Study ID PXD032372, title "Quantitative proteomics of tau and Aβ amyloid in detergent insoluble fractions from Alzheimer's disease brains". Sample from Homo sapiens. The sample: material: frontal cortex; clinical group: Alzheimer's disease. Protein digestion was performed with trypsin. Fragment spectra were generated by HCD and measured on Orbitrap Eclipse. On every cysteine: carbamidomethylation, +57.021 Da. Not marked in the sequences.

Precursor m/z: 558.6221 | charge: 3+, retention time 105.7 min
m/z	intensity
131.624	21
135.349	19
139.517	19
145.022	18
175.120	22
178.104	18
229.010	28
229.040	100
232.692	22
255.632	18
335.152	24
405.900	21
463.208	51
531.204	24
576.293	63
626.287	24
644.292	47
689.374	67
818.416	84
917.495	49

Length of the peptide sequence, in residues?
14 amino acid residues.

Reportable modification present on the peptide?
No, nothing to report.

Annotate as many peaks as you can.
y6 = 818.416 | y5 = 689.374 | y4 = 576.293 | y3 = 463.208 | y7 = 917.495 | b6 = 644.292 | y2 = 335.152 | b5 = 531.204 | b6-H2O = 626.287 | y1 = 175.120

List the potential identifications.
TDGEQLIVEILQCR - 99%

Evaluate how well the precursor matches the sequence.
By calculation the m/z is 558.6224, which means an error of -0.6 ppm.

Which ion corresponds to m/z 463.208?
You are looking at y3 at m/z 463.208, which corresponds to the last 3 residues (QCR), charge 1+.

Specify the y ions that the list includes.
y1, y2, y3, y4, y5, y6 and y7.

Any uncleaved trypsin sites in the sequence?
No missed sites.